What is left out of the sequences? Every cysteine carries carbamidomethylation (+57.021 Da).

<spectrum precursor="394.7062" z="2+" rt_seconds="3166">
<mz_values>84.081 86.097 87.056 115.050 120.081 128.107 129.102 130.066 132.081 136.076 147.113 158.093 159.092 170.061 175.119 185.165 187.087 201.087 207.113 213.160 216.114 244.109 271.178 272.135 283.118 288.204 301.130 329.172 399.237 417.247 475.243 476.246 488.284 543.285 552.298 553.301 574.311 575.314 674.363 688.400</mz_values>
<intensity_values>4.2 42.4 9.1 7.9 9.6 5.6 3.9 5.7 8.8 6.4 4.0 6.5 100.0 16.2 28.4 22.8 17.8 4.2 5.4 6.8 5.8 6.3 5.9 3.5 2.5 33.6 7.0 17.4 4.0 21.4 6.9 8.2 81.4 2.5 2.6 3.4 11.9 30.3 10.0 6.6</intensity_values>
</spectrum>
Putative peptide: GGWAELR [fairly high, 95%]
Modifications: none; Formula: C35H53N11O10; Error: +0.2 ppm; Matched intensity: 67%; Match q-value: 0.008; Measured neutral mass: 787.398 Da
Annotation: immonium L/I = 86.10; a2 = 87.06; b2 = 115.05; y1-NH3 = 158.09; immonium W = 159.09; y1 = 175.12; internal AE = 201.09; internal GW-CO = 216.11; internal GW = 244.11; y2-NH3 = 271.18; b3-H2O = 283.12; y2 = 288.20; b3 = 301.13; y5-NH3++ = 329.17; y3-H2O = 399.24; y3 = 417.25; y4 = 488.28; y5 = 674.36

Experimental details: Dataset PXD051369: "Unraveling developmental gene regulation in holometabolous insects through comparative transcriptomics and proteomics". The sample was sourced from Bombyx mori. The sample: material: whole animal; time: pupa, day 3 post-pupation; stage: pupa. Proteolysis was carried out with trypsin. The peptide ions were fragmented by HCD; the mass spectrometer was Orbitrap Exploris 480.